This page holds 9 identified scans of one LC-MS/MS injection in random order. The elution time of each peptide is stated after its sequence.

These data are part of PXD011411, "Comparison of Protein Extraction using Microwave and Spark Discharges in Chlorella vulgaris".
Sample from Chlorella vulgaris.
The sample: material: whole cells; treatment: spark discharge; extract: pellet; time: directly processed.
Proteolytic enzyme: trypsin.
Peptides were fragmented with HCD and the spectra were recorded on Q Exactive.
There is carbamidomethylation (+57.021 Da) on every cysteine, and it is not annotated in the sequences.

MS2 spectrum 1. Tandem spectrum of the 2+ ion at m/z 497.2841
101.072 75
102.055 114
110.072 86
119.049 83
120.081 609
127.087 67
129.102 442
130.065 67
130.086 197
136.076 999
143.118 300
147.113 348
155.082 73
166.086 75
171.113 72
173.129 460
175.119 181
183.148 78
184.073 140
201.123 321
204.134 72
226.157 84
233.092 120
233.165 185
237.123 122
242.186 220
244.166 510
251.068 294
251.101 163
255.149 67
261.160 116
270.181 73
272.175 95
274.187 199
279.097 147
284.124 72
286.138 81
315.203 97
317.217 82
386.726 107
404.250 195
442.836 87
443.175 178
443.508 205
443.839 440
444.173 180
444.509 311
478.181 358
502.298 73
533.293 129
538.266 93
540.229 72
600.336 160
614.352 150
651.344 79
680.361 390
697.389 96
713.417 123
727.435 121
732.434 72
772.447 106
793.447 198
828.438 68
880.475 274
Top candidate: LSIFESGIK, confident
Peak annotations: 120.081 = immonium F, 173.129 = a2, 129.102 = y1-H2O, 680.361 = y6, 147.113 = y1, 201.123 = b2, 880.475 = y8, 242.186 = y2-H2O, 793.447 = y7, 130.086 = y1-NH3, 404.250 = y4, 533.293 = y5, 102.055 = immonium E, 317.217 = y3
tR = 81.1 min

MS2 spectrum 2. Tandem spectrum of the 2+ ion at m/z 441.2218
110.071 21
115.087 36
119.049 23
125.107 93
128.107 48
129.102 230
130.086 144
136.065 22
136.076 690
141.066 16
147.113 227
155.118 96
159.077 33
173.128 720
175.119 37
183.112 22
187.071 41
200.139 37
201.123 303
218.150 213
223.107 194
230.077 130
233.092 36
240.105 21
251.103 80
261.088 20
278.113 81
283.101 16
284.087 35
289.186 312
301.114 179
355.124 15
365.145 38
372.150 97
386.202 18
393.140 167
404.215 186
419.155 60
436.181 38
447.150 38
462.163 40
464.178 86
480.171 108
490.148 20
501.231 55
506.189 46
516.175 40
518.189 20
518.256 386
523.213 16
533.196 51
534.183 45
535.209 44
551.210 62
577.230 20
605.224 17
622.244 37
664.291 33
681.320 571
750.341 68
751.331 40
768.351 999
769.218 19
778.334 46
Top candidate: LSYNDAAK, confident
Peak annotations: 768.351 = y7, 173.128 = a2, 136.076 = immonium Y, 681.320 = y6, 518.256 = y5, 289.186 = y3, 201.123 = b2, 129.102 = y1-H2O, 147.113 = y1, 218.150 = y2, 223.107 = SY-CO internal, 404.215 = y4, 301.114 = NDA internal, 393.140 = YND internal, 130.086 = y1-NH3, 230.077 = ND internal, 480.171 = SYND internal, 372.150 = NDAA internal, 464.178 = YNDA internal, 278.113 = YN internal, 251.103 = SY internal, 750.341 = y7-H2O, 501.231 = y5-NH3, 187.071 = DA internal, 751.331 = y7-NH3, 365.145 = SYN internal, 200.139 = y2-H2O, 233.092 = SY-H2O internal, 664.291 = b6, 159.077 = DA-CO internal, 183.112 = b2-H2O, 386.202 = y4-H2O
tR = 23.6 min

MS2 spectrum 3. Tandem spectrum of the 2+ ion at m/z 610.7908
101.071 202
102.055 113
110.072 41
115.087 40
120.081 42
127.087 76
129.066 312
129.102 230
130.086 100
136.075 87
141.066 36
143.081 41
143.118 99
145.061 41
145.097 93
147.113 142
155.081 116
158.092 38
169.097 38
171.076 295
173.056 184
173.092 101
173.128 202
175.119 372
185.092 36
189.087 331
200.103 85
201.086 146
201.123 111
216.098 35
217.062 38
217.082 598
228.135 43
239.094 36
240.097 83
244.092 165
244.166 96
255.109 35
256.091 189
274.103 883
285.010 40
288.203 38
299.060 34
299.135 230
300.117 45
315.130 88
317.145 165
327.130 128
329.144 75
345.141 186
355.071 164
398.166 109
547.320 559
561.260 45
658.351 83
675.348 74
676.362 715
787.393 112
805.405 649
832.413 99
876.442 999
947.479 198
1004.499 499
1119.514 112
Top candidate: TDGAAEEGTTLR, confident
Peak annotations: 876.442 = y8, 274.103 = b3, 676.362 = y6, 805.405 = y7, 217.082 = b2, 547.320 = y5, 1004.499 = y10, 175.119 = y1, 189.087 = a2, 129.066 = GA internal, 101.071 = GA-CO internal, 947.479 = y9, 256.091 = b3-H2O, 345.141 = b4, 173.056 = DG internal, 244.092 = DGA internal, 317.145 = a4, 201.086 = AE internal, 327.130 = b4-H2O, 102.055 = immonium E, 787.393 = y7-H2O, 398.166 = b5-H2O, 173.092 = AE-CO internal, 315.130 = DGAA internal, 200.103 = GAA internal, 658.351 = y6-H2O, 329.144 = GAAE internal, 143.081 = AA internal, 145.061 = DG-CO internal, 115.087 = AA-CO internal, 158.092 = y1-NH3, 288.203 = y2
tR = 27.0 min

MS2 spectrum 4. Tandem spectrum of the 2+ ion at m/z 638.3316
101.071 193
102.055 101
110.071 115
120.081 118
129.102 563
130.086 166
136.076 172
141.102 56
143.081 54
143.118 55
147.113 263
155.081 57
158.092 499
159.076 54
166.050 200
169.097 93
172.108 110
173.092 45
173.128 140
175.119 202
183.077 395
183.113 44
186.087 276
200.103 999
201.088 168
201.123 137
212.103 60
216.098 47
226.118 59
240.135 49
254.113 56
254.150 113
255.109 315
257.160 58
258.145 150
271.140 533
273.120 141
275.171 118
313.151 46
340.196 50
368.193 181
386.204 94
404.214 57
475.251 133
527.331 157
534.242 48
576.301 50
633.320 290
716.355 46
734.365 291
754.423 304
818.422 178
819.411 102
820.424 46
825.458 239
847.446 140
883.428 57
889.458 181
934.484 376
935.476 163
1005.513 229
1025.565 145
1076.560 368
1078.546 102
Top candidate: AQAASLTGTAEQK, confident
Peak annotations: 200.103 = b2, 129.102 = y1-H2O, 271.140 = b3, 183.077 = b2-NH3, 934.484 = y9, 1076.560 = y11, 734.365 = y7, 633.320 = y6, 147.113 = y1, 1005.513 = y10, 101.071 = immonium Q, 201.088 = AE internal, 130.086 = y1-NH3, 258.145 = y2-NH3, 173.128 = SL-CO internal, 847.446 = y8, 201.123 = SL internal, 475.251 = y4, 275.171 = y2, 172.108 = a2, 102.055 = immonium E, 386.204 = y3-H2O, 257.160 = y2-H2O, 155.081 = TA-H2O internal, 404.214 = y3, 254.113 = b3-NH3, 159.076 = AS internal, 143.081 = AA internal, 576.301 = y5, 716.355 = y7-H2O, 173.092 = TA internal, 183.113 = SL-H2O internal
tR = 41.5 min

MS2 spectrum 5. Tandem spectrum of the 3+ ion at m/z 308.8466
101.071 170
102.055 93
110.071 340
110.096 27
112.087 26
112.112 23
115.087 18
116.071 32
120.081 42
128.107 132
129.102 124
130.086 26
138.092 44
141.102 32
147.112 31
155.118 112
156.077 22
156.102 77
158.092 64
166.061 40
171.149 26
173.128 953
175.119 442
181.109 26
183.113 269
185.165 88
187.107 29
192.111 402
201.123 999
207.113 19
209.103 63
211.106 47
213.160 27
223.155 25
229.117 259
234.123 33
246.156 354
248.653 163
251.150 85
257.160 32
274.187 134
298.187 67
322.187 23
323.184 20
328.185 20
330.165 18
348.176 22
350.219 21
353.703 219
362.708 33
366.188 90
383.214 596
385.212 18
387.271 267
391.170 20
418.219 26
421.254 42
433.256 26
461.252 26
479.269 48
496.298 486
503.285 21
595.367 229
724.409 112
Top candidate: TVEVIHAR, confident
Peak annotations: 201.123 = b2, 173.128 = a2, 383.214 = y3, 496.298 = y4, 175.119 = y1, 192.111 = y3++, 246.156 = y2, 110.071 = immonium H, 183.113 = b2-H2O, 229.117 = VE internal, 595.367 = y5, 353.703 = y6-H2O++, 248.653 = y4++, 724.409 = y6, 102.055 = immonium E, 366.188 = y3-NH3, 185.165 = VI-CO internal, 251.150 = IH internal, 298.187 = y5++, 158.092 = y1-NH3, 209.103 = HA internal, 479.269 = y4-NH3, 211.106 = VE-H2O internal, 421.254 = VIHA internal, 362.708 = y6++, 213.160 = VI internal, 112.087 = immonium R-NH3, 181.109 = HA-CO internal, 223.155 = IH-CO internal, 322.187 = IHA internal, 350.219 = VIH internal, 328.185 = VEV internal, 330.165 = b3
tR = 37.0 min

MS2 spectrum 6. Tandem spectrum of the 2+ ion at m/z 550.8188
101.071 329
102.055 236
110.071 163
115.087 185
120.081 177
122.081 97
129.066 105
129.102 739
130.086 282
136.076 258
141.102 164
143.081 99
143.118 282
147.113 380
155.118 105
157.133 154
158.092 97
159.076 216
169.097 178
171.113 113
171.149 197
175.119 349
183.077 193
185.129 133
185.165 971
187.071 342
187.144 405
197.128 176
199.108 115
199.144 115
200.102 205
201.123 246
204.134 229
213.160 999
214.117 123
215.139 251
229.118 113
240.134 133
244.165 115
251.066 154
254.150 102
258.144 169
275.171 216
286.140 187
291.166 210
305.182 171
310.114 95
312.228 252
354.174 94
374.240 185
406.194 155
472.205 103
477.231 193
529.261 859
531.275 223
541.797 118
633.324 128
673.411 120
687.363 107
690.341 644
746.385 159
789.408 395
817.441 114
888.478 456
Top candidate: VIVVGGVADSGK, confident
Peak annotations: 213.160 = b2, 185.165 = a2, 129.102 = y1-H2O, 690.341 = y8, 888.478 = y10, 789.408 = y9, 147.113 = y1, 130.086 = y1-NH3, 312.228 = b3, 204.134 = y2, 291.166 = y3, 477.231 = y5, 286.140 = VAD internal, 406.194 = y4, 633.324 = y7, 214.117 = VGG internal
tR = 48.2 min

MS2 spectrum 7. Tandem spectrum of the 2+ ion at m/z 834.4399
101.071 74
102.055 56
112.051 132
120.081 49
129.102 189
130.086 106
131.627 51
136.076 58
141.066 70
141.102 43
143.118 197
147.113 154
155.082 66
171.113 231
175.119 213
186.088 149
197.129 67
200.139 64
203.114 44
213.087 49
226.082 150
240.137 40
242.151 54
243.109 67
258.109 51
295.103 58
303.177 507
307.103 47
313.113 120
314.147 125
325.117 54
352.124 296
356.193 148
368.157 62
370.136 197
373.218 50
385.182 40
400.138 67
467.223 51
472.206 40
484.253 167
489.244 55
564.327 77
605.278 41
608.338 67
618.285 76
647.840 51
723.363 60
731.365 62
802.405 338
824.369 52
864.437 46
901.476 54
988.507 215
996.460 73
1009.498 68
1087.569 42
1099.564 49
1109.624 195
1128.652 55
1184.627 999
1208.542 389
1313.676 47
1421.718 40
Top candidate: AVANQPVSVAIEADQR, confident
Peak annotations: 1184.627 = y11, 303.177 = y2, 802.405 = y7, 171.113 = b2, 988.507 = y9, 175.119 = y1, 143.118 = a2, 484.253 = b5, 186.088 = AN internal, 356.193 = b4, 314.147 = ANQ internal, 618.285 = y5, 101.071 = immonium Q, 197.129 = PV internal, 243.109 = NQ internal, 731.365 = y6, 102.055 = immonium E, 489.244 = y4, 242.151 = b3, 901.476 = y8, 467.223 = b5-NH3, 647.840 = y12-H2O++, 1087.569 = y10
tR = 63.5 min

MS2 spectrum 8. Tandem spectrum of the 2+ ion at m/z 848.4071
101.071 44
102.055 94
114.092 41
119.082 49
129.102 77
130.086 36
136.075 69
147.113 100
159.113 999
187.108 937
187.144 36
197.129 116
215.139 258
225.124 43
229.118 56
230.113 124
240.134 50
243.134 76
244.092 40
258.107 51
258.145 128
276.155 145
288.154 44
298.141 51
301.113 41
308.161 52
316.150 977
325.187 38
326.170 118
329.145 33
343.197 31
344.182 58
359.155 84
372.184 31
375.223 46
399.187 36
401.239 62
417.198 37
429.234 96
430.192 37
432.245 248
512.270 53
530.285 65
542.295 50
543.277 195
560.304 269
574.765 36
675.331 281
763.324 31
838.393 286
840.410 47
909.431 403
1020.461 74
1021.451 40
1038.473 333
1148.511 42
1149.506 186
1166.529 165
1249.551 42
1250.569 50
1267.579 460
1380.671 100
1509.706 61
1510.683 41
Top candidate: SVEITQEAYDQGVEK, confident
Peak annotations: 159.113 = a2, 316.150 = b3, 187.108 = b2, 1267.579 = y11, 909.431 = y8, 1038.473 = y9, 838.393 = y7, 675.331 = y6, 560.304 = y5, 215.139 = IT internal, 432.245 = y4, 543.277 = y5-NH3, 1149.506 = y10-NH3, 1166.529 = y10, 276.155 = y2, 258.145 = y2-H2O, 230.113 = TQ internal, 326.170 = EIT-H2O internal, 197.129 = IT-H2O internal, 1380.671 = y12, 147.113 = y1, 429.234 = b4, 102.055 = immonium E, 359.155 = TQE internal, 129.102 = y1-H2O, 243.134 = EI internal, 1020.461 = y9-H2O, 136.075 = immonium Y, 530.285 = b5, 401.239 = a4, 1509.706 = y13, 344.182 = EIT internal, 229.118 = VE internal, 512.270 = b5-H2O, 298.141 = b3-H2O, 258.107 = QE internal, 542.295 = y5-H2O, 840.410 = b8-H2O, 375.223 = y3, 288.154 = a3, 101.071 = immonium Q, 225.124 = EI-H2O internal, 1148.511 = y10-H2O, 301.113 = DQG internal, 244.092 = DQ internal, 1021.451 = y9-NH3, 325.187 = ITQ-H2O internal, 430.192 = TQEA internal, 574.765 = y10-H2O++, 130.086 = y1-NH3, 187.144 = IT-CO internal, 329.145 = QEA internal, 343.197 = ITQ internal
tR = 62.1 min

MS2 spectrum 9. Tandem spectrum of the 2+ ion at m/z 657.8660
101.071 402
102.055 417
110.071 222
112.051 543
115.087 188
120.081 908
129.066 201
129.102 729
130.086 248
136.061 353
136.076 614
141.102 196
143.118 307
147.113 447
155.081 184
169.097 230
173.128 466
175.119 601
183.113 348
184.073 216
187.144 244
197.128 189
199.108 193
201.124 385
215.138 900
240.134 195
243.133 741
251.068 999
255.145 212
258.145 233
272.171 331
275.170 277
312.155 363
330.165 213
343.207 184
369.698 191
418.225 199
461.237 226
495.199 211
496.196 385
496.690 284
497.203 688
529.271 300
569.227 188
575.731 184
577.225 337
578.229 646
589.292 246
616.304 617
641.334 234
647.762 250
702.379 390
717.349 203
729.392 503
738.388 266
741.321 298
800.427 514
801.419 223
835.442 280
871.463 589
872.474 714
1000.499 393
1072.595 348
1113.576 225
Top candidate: IESLGLLQADQK, confident
Peak annotations: 215.138 = a2, 243.133 = b2, 129.102 = y1-H2O, 872.474 = y8, 147.113 = y1, 102.055 = immonium E, 101.071 = immonium Q, 702.379 = y6, 312.155 = b3-H2O, 1072.595 = y10, 275.170 = y2, 130.086 = y1-NH3, 589.292 = y5, 258.145 = y2-NH3, 461.237 = y4, 330.165 = b3
Looks chimeric with: VTLEAALSGEAPR, charge 2, m/z 657.36; its peaks: 175.119 = y1, 201.124 = b2, 272.171 = y2, 343.207 = y3, 529.271 = y5, 616.304 = y6, 729.392 = y7, 800.427 = y8, 871.463 = y9, 1000.499 = y10
tR = 80.9 min